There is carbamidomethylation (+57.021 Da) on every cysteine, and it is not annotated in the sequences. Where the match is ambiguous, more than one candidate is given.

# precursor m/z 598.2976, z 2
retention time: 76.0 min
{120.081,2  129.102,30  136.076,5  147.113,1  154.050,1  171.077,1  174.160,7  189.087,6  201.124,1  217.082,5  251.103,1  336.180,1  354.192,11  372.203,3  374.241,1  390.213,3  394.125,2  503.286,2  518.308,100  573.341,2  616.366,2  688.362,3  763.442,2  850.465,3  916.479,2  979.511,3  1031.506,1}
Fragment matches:
120.081 imm(F)
129.102 y1-H2O
147.113 y1
189.087 a2
217.082 b2
374.241 y3
503.286 y4
616.366 y5
763.442 y6
850.465 y7
979.511 y8
Best hit: SEESFIENLK (confidence 0.90)
Monoisotopic mass: 1194.5768 Da | Precursor error: +3.2 ppm | Bonds covered: 7 of 9 | Protein match: Unconventional myosin-Ib (myo1b, A0A8M1RIU5) | Protein positions: 24-33 | Protein's organism: Danio rerio | Cleavage: one end was not made by the enzyme | Stretches of unproven order: S1-E2, N8-L9

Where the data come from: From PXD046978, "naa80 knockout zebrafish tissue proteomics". The analysed material came from Danio rerio. Protein digestion was performed with trypsin. For these measurements the instrument was Orbitrap Exploris 480 and fragmentation was done by HCD.